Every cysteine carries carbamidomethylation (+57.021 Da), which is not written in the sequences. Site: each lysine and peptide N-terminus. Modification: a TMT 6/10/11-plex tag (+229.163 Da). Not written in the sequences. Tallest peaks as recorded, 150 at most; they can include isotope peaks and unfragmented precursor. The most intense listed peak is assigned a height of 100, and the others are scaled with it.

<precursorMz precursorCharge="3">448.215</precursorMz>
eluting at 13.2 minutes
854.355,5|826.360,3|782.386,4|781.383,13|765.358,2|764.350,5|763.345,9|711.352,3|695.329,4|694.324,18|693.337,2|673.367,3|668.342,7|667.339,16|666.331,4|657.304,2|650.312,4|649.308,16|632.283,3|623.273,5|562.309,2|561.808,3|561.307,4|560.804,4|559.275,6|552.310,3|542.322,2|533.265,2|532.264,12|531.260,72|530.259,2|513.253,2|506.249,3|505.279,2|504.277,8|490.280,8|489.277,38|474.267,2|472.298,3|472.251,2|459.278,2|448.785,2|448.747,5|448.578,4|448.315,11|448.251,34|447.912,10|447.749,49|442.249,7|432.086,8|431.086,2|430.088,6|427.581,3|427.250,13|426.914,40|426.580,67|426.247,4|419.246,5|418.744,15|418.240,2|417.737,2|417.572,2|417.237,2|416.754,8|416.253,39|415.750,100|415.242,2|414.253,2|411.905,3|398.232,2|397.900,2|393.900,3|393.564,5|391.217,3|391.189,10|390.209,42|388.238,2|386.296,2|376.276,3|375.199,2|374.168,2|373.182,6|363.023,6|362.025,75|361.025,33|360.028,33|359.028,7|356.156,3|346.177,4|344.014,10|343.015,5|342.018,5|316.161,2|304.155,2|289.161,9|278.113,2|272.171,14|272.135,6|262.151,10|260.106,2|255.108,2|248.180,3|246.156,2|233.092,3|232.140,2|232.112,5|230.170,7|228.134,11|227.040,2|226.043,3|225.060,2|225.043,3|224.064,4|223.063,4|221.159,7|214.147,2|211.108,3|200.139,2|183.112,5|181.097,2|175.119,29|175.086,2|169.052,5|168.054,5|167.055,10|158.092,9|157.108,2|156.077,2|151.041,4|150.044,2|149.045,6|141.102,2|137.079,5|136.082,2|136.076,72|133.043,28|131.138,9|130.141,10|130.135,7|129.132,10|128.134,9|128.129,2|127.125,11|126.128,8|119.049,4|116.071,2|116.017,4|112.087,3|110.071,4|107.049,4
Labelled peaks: y1+ +R (175.119), y2+ +N (289.161), y3+ +T (390.209), y4+ +V (489.277), y5+ +C (649.308), b3+ +GED (531.260), b4+ +Y (694.324), b5+ +C (854.355), y1-H2O+ (157.108), y1-NH3+ (158.092), y2-NH3+ (272.135), y3-NH3+ (373.182), y4-NH3+ (472.251), y5-NH3+ (632.283), b3-H2O+ (513.253), a2+ (388.238), a4+ (666.331), a5+ (826.360), immonium R-NH3 (112.087), immonium C(cam) (133.043), immonium Y (136.076), whole tag (230.170), tag reporter (126.128), tag reporter (127.125), tag reporter (128.129), tag reporter (128.134), tag reporter (129.132), tag reporter (130.135), tag reporter (130.141), tag reporter (131.138), immonium Y isotope (137.079), y4+ isotope (490.280), b3+ isotope (532.264), b3+ 2nd isotope (533.265), y5+ isotope (650.312), b4+ isotope (695.329)
Interpretation: GEDYCVTNR
Confidence in the match: confident, 99%
Modifications: only the fixed ones
Elemental formula: C52[13C]4H88N15[15N]O20S
Calculated mass: 1341.6186 Da
Share of listed intensity explained: 34%
Bond coverage: 6 of 8
Neutral mass: 1341.623 Da

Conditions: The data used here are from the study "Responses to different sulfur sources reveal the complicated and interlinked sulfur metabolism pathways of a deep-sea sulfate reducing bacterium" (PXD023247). The specimen is from Oceanidesulfovibrio marinus. Sample conditions: run type: fraction series; strain: CS1; material: cells. The enzyme used for digestion was trypsin. Instrument and fragmentation method: Q Exactive Plus, HCD.